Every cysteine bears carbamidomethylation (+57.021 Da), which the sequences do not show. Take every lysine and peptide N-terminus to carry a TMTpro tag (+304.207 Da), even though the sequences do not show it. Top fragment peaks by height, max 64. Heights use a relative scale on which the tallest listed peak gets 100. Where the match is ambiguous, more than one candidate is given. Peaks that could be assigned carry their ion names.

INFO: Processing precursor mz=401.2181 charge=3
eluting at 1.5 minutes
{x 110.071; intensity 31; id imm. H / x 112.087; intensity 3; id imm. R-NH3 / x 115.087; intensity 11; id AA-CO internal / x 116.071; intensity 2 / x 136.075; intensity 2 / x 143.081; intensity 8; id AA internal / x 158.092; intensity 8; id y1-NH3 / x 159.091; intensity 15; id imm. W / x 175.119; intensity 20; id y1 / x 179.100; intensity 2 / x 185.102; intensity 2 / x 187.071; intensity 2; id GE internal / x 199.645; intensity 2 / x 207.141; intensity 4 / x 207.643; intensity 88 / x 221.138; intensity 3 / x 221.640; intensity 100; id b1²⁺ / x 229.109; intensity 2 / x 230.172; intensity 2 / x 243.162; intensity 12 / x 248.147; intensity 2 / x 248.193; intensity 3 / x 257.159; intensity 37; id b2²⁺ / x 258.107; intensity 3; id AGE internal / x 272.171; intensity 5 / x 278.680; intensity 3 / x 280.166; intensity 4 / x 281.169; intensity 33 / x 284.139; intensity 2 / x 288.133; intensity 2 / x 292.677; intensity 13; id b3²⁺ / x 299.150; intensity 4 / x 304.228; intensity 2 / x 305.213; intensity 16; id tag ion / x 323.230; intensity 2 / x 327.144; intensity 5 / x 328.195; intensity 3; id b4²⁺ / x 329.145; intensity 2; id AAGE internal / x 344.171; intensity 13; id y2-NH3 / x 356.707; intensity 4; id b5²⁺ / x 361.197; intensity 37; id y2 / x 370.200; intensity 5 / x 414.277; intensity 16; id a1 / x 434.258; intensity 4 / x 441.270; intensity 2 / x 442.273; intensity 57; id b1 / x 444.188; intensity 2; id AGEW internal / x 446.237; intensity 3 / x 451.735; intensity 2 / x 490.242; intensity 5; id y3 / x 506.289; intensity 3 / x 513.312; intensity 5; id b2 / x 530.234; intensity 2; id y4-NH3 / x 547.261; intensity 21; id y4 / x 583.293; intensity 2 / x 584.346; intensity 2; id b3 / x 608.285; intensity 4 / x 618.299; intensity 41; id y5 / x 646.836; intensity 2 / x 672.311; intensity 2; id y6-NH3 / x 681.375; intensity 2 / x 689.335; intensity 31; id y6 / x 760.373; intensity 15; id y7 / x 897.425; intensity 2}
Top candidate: HAAAGEWR [high]
Modifications: only the fixed ones; Calculated monoisotopic mass: 1200.6324 Da; Bonds covered: 7 of 7; Protein match: Kelch repeat and BTB domain-containing protein 11 (KBTBD11, O94819); Measured neutral mass: 1200.632 Da; Peptide ends: one end was not made by the enzyme

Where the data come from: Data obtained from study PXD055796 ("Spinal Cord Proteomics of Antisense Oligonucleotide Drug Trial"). The sample derives from Homo sapiens. Proteins were digested with trypsin. Data were collected with HCD fragmentation on Orbitrap Astral.